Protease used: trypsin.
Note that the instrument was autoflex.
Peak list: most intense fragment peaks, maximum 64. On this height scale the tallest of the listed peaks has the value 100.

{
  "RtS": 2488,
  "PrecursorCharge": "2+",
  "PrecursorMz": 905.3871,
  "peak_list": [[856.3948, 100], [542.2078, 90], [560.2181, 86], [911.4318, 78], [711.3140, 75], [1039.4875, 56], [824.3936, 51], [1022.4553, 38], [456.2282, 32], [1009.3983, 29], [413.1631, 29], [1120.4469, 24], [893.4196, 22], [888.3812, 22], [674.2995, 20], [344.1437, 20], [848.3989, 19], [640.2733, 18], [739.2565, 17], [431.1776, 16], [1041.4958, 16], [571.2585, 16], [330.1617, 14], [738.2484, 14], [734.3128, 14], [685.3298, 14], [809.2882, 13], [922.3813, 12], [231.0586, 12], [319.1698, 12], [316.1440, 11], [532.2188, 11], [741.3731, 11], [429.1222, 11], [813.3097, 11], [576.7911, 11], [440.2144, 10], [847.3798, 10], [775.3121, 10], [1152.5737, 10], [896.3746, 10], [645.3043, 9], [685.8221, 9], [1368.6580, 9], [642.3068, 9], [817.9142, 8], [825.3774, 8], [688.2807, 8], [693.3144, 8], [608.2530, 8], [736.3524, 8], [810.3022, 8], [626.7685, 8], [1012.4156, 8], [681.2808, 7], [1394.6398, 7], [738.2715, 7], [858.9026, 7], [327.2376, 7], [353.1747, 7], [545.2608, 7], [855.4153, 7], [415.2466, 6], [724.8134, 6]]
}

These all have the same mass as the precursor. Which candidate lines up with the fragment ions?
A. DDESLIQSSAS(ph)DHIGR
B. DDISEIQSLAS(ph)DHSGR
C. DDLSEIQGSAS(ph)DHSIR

B, DDISEIQSLAS(ph)DHSGR.

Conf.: high
What each peak is: precursor-98^2 = 856.3948, b5-18 = 542.2078, b5 = 560.2181, y9-98 = 911.4318, y7-98 = 711.3140, y10-98 = 1039.4875, y8-98 = 824.3936, y4 = 456.2282, y9 = 1009.3983, b4-18 = 413.1631, y10-17 = 1120.4469, b8 = 888.3812, b3 = 344.1437, y6-98 = 640.2733, b4 = 431.1776, y5 = 571.2585, int(ISE) = 330.1617, y6 = 738.2484, y7 = 809.2882, y8 = 922.3813, b2 = 231.0586, y3 = 319.1698, a3 = 316.1440, a5 = 532.2188, y14-98^2 = 741.3731, y11-98^2 = 576.7911, y11-98 = 1152.5737, precursor-18^2 = 896.3746, y13-98 = 1368.6580, y12-18^2 = 681.2808, y13-18^2 = 724.8134